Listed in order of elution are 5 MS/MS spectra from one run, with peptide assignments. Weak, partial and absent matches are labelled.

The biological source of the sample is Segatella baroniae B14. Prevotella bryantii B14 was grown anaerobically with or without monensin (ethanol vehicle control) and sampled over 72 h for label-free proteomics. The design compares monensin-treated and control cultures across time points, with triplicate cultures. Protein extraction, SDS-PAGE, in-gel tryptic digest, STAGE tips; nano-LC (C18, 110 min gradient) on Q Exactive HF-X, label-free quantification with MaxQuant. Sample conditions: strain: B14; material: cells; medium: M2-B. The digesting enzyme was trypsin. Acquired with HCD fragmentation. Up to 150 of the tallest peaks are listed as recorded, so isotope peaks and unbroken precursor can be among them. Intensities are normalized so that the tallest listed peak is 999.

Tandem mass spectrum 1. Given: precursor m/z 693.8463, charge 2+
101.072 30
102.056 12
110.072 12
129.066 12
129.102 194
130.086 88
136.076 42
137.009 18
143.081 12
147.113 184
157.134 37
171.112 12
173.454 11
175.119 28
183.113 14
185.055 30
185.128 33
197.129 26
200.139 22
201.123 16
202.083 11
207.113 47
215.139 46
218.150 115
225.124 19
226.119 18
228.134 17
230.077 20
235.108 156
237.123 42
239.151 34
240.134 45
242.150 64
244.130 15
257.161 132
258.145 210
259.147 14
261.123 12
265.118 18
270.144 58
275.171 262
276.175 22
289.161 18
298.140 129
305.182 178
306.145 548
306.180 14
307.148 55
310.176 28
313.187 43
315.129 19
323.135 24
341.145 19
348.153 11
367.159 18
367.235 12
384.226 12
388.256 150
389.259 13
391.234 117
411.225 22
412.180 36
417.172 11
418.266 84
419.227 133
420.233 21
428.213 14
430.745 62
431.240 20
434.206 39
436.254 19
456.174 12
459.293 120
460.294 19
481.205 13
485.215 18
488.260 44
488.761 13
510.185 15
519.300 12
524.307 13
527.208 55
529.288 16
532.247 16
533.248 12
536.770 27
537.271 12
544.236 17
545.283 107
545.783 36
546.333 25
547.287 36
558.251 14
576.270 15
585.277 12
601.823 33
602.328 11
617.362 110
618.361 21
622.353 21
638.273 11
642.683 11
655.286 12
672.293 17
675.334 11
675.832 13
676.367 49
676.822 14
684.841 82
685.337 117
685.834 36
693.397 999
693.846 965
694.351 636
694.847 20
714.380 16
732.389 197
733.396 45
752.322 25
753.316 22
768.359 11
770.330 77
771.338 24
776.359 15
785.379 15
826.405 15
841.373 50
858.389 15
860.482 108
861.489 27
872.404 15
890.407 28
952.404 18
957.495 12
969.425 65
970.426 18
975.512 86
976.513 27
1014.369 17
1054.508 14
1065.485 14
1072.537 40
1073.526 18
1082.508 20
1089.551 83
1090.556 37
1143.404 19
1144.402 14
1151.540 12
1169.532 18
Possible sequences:
1. SD[Dehydrated]LNDKDAQLSAK, probability 50%
2. S[Dehydrated]DLNDKDAQLSAK, probability 35%
These differ only in where the modification sits.
Interpreted peaks under the best match:
101.072: immonium Q
129.102: y1-H2O
130.086: y1-NH3
147.113: y1
185.055: b2
200.139: y2-H2O
201.123: y2-NH3
202.083: int(ND-CO)
218.150: y2
228.134: int(LN)
230.077: int(ND)
242.150: int(QL)
244.130: int(DK)
270.144: a3
298.140: b3
305.182: y3
313.187: int(AQL)
315.129: int(DAQ)
412.180: b4
418.266: y4
428.213: int(DAQL)
430.745: y8²⁺
485.215: b9²⁺
488.260: y9²⁺
488.761: y9²⁺ isotope
510.185: b5-NH3
527.208: b5
536.770: y10-NH3²⁺
537.271: y10-NH3²⁺ isotope
545.283: y10²⁺
545.783: y10²⁺ isotope
546.333: y5
576.270: b11-H2O²⁺
585.277: b11²⁺
601.823: y11²⁺
602.328: y11²⁺ isotope
617.362: y6
618.361: y6 isotope
638.273: b6-NH3
684.841: precursor-H2O²⁺
685.337: precursor-NH3²⁺
685.834: precursor-NH3²⁺ isotope
693.846: precursor²⁺
694.351: precursor²⁺ isotope
694.847: precursor²⁺ 2nd isotope
714.380: y7-H2O
732.389: y7
733.396: y7 isotope
752.322: b7-H2O
770.330: b7
771.338: b7 isotope
841.373: b8
860.482: y8
861.489: y8 isotope
952.404: b9-NH3
957.495: y9-H2O
969.425: b9
970.426: b9 isotope
975.512: y9
976.513: y9 isotope
1065.485: b10-NH3
1072.537: y10-NH3
1082.508: b10
1089.551: y10
1090.556: y10 isotope
1151.540: b11-H2O
1169.532: b11

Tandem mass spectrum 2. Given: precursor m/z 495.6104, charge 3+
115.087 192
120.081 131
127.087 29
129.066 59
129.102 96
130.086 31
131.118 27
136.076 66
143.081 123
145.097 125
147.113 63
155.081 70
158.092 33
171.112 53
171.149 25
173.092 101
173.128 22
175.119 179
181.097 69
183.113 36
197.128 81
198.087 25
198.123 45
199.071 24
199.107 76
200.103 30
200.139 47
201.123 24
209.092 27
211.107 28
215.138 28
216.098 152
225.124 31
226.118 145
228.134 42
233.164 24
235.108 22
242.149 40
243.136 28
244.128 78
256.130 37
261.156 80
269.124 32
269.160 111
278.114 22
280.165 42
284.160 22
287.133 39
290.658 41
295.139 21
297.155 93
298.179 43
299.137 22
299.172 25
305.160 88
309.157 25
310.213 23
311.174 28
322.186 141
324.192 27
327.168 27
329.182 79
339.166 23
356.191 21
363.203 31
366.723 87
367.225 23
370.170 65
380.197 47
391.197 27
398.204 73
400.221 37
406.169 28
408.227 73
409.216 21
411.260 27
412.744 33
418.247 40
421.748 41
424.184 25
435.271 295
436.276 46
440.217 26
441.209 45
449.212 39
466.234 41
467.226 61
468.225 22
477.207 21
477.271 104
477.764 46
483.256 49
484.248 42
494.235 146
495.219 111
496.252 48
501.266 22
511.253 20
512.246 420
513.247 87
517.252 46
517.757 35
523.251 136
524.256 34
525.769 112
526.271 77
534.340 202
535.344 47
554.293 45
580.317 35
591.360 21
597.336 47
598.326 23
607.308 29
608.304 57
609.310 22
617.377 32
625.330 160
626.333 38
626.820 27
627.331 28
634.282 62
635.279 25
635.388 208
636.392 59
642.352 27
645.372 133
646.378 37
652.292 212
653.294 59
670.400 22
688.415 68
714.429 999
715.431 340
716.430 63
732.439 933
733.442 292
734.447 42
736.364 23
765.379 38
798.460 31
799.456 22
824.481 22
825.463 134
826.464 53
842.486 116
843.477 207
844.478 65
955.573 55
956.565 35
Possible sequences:
1. AATAT[Dehydrated]NLQPTVLFR, probability 70%
2. AAT[Dehydrated]ATNLQPTVLFR, probability 10%
These differ only in where the modification sits.
Interpreted peaks under the best match:
115.087: a2
120.081: immonium F
127.087: int(AT[Dehydrated]-CO)
143.081: b2
145.097: int(AT-CO)
155.081: int(AT[Dehydrated])
158.092: y1-NH3
171.112: int(PT-CO)
173.092: int(AT)
173.128: int(TV-CO)
175.119: y1
181.097: int(PT-H2O)
183.113: int(TV-H2O)
198.087: int(T[Dehydrated]N)
199.107: int(PT)
200.139: int(NL-CO)
201.123: int(TV)
226.118: b3-H2O
228.134: int(NL)
242.149: int(LQ)
244.128: b3
256.130: int(TAT[Dehydrated])
269.124: int(AT[Dehydrated]N)
297.155: b4-H2O
305.160: y2-NH3
309.157: int(QPT-H2O)
311.174: int(T[Dehydrated]NL)
322.186: y2
327.168: int(QPT)
356.191: int(NLQ)
366.723: y6²⁺
367.225: y6²⁺ isotope
370.170: int(TAT[Dehydrated]N)
398.204: b5
411.260: int(PTVL)
418.247: y3-NH3
421.748: y7-H2O²⁺
435.271: y3
436.276: y3 isotope
484.248: a6
512.246: b6
513.247: b6 isotope
534.340: y4
535.344: y4 isotope
597.336: a7
608.304: b7-NH3
609.310: b7-NH3 isotope
617.377: y5-H2O
625.330: b7
626.333: b7 isotope
627.331: b7 2nd isotope
635.388: y5
636.392: y5 isotope
714.429: y6-H2O
715.431: y6-H2O isotope
716.430: y6-H2O 2nd isotope
732.439: y6
733.442: y6 isotope
734.447: y6 2nd isotope
736.364: b8-NH3
842.486: y7-H2O
843.477: y7-NH3
844.478: y7-NH3 isotope
955.573: y8-H2O

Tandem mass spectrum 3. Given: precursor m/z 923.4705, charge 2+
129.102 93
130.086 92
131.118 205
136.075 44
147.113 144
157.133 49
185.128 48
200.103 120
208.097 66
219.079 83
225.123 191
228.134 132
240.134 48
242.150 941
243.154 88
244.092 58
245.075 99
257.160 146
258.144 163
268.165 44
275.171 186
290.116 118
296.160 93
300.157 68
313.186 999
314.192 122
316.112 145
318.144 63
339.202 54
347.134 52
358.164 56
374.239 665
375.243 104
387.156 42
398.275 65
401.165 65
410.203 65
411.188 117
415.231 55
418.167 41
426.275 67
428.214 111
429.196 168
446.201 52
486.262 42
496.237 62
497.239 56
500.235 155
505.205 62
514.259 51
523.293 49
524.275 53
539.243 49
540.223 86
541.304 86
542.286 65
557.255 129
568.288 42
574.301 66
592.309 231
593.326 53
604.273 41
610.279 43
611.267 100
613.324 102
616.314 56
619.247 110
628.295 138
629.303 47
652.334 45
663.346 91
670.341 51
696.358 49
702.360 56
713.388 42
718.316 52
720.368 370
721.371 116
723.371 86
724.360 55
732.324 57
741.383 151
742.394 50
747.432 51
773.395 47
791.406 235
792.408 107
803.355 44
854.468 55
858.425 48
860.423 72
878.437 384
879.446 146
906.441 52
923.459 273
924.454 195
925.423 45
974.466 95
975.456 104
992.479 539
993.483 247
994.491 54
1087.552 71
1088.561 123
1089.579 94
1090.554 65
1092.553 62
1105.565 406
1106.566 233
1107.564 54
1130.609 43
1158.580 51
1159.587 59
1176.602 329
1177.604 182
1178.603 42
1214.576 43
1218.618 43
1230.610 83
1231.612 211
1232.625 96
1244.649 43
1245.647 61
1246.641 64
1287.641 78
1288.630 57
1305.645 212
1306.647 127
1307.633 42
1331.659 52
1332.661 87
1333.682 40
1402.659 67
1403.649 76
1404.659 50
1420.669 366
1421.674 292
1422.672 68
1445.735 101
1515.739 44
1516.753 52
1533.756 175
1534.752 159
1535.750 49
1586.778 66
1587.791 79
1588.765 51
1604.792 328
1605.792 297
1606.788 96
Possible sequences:
1. IQALDEALNSAGAW[Dioxidation]VQK, probability 90%
Bond coverage: 15 of 16
Interpreted peaks:
129.102: y1-H2O
130.086: y1-NH3
147.113: y1
157.133: int(AL-CO)
185.128: int(AL)
200.103: int(QA)
225.123: b2-NH3
228.134: int(LN)
242.150: b2
243.154: b2 isotope
245.075: int(DE)
257.160: y2-H2O
258.144: y2-NH3
275.171: y2
290.116: int(AW[Dioxidation])
296.160: b3-NH3
300.157: int(ALD)
313.186: b3
314.192: b3 isotope
316.112: int(DEA)
318.144: int(W[Dioxidation]V)
347.134: int(GAW[Dioxidation])
358.164: int(LDE)
374.239: y3
375.243: y3 isotope
398.275: a4
426.275: b4
428.214: int(QALD)
429.196: int(ALDE)
446.201: int(W[Dioxidation]VQ)
523.293: b5-H2O
524.275: b5-NH3
541.304: b5
574.301: y4-H2O
592.309: y4
652.334: b6-H2O
663.346: y5
670.341: b6
713.388: a7
720.368: y6
721.371: y6 isotope
723.371: b7-H2O
741.383: b7
791.406: y7
792.408: y7 isotope
854.468: b8
860.423: y8-H2O
878.437: y8
879.446: y8 isotope
974.466: y9-H2O
975.456: y9-NH3
992.479: y9
993.483: y9 isotope
994.491: y9 2nd isotope
1087.552: y10-H2O
1105.565: y10
1106.566: y10 isotope
1107.564: y10 2nd isotope
1176.602: y11
1177.604: y11 isotope
1178.603: y11 2nd isotope
1287.641: y12-H2O
1305.645: y12
1306.647: y12 isotope
1402.659: y13-H2O
1403.649: y13-NH3
1404.659: y13-NH3 isotope
1420.669: y13
1421.674: y13 isotope
1422.672: y13 2nd isotope
1515.739: y14-H2O
1516.753: y14-H2O isotope
1533.756: y14
1534.752: y14 isotope
1535.750: y14 2nd isotope
1586.778: y15-H2O
1587.791: y15-H2O isotope
1604.792: y15
1605.792: y15 isotope
1606.788: y15 2nd isotope

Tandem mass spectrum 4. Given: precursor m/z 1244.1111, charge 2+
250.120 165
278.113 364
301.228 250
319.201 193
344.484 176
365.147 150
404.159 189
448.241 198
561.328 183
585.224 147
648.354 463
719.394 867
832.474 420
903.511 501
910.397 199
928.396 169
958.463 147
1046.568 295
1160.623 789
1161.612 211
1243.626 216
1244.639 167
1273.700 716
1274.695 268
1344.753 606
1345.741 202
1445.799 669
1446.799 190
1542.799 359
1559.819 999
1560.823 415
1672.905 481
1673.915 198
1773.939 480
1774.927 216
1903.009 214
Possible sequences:
1. NYSGYETLNTALNE[Methyl]AIASLETAK, probability 90%
Bond coverage: 18 of 22
Interpreted peaks:
250.120: a2
278.113: b2
319.201: y3
365.147: b3
404.159: b4-H2O
448.241: y4
561.328: y5
585.224: b5
648.354: y6
719.394: y7
832.474: y8
903.511: y9
910.397: b8-H2O
928.396: b8
1046.568: y10
1160.623: y11
1273.700: y12
1274.695: y12 isotope
1344.753: y13
1445.799: y14
1446.799: y14 isotope
1542.799: y15-NH3
1559.819: y15
1560.823: y15 isotope
1672.905: y16
1673.915: y16 isotope
1773.939: y17
1903.009: y18

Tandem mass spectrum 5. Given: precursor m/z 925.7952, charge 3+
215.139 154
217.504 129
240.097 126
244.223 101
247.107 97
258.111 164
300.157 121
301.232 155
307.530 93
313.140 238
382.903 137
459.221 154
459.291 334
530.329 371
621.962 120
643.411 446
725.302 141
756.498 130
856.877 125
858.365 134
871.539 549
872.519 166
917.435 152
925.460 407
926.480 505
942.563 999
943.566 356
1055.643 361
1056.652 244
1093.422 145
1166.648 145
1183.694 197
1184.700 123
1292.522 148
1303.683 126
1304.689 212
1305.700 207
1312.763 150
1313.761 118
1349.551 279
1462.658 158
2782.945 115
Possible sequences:
1. ELESFDQEDQAGLEQLADLLAAQIK picked at isotope +1, probability 99%
Bond coverage: 12 of 24
Interpreted peaks:
215.139: a2
240.097: int(QE-H2O)
258.111: int(QE)
300.157: int(GLE)
459.291: y4
530.329: y5
643.411: y6
756.498: y7
871.539: y8
925.460: precursor³⁺
942.563: y9
943.566: y9 isotope
1055.643: y10
1056.652: y10 isotope
1093.422: b9
1183.694: y11
1184.700: y11 isotope
1292.522: b11
1312.763: y12
1313.761: y12 isotope
1349.551: b12
1462.658: b13